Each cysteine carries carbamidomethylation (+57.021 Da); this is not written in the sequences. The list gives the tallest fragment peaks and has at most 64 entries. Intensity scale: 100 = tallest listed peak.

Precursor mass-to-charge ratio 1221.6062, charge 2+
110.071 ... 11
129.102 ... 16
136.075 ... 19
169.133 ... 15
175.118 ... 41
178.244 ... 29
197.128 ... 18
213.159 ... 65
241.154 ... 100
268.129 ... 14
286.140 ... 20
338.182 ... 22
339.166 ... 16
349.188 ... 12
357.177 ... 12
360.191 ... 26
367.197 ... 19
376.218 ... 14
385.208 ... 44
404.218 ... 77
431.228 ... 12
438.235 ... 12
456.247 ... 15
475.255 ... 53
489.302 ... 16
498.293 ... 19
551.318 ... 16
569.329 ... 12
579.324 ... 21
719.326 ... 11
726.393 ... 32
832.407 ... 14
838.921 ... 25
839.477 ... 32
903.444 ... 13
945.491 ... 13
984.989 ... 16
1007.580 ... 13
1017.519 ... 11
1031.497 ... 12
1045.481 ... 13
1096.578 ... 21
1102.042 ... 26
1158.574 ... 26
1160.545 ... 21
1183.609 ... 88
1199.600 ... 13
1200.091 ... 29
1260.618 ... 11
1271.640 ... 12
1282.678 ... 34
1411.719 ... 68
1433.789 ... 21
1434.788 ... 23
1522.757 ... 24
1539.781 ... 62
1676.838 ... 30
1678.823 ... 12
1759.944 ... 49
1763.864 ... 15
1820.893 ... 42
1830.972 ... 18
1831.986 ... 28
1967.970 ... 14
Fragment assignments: y1 +R = 175.12; y2 +Y = 338.18; y4 +QL = 579.32; y5 +F = 726.39; y6 +L = 839.48; y8 +QE = 1096.58; y9 +S = 1183.61; y10 +V = 1282.68; y11 +E = 1411.72; y12 +Q = 1539.78; y13 +H = 1676.84; y13++ = 838.92; y14 +S = 1763.86; y15 +G = 1820.89; y16 +F = 1967.97; b2 +[Delta:H(2)C(2)]-TL = 241.15; b3 +Y = 404.22; b4 +A = 475.26; b9 = 1031.50; b10 +E = 1160.55; y12-NH3 = 1522.76; a2 = 213.16; a3 = 376.22; int QEV-H2O = 339.17; int QEV = 357.18; imm H = 110.07; imm Y = 136.08
Candidate sequences: {"[Delta:H(2)C(2)]-TLYAFGSHQEVSQELFQLYR": "fairly high"}
Intensity explained: 59%
Backbone bonds with an ion: 16 of 19
Measured neutral mass: 2441.198 Da

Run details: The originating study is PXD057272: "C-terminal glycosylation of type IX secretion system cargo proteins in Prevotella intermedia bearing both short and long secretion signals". This sample is of Prevotella intermedia ATCC 25611 = DSM 20706 origin. Proteolysis: trypsin. Analysis was carried out on Orbitrap Fusion Lumos.